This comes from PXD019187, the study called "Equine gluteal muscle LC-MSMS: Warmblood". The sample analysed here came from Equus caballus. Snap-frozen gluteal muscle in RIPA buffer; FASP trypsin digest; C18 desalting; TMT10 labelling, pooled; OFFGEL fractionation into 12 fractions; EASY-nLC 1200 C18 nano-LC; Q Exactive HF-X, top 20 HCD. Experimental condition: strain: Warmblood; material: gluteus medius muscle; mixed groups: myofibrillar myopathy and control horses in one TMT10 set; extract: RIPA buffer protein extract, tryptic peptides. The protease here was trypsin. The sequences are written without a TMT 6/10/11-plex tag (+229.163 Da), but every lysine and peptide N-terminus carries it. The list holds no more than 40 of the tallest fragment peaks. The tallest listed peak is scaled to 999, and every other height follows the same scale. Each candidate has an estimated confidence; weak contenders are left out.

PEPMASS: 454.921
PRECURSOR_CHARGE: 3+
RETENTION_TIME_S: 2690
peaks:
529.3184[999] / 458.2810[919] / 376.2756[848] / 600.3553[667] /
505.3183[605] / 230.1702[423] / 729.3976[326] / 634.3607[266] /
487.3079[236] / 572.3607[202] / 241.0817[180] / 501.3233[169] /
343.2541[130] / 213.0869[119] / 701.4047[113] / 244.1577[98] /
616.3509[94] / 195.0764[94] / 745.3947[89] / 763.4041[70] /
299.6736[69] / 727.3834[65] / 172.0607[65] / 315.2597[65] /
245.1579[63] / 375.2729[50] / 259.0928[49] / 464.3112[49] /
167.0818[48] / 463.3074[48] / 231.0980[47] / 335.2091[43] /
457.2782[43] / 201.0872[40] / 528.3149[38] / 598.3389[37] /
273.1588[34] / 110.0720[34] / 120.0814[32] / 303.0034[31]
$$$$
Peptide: IDAAEEEK (0.99)
Mods: only the fixed ones
Elemental formula: C53[13C]8H101N11[15N]2O21
Calculated monoisotopic mass: 1361.7444 Da
Share of listed intensity explained: 87%
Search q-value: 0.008
Explained peaks: 376.2756 = y1, 505.3183 = y2, 634.3607 = y3, 763.4041 = y4, 343.2541 = b1, 458.2810 = b2, 529.3184 = b3, 600.3553 = b4, 729.3976 = b5, 487.3079 = y2-H2O, 244.1577 = y2-H2O++, 616.3509 = y3-H2O, 745.3947 = y4-H2O, 315.2597 = a1, 501.3233 = a3, 572.3607 = a4, 701.4047 = a5, 201.0872 = internal-AE, 231.0980 = internal-EE-CO, 241.0817 = internal-EE-H2O, 259.0928 = internal-EE, 230.1702 = intact tag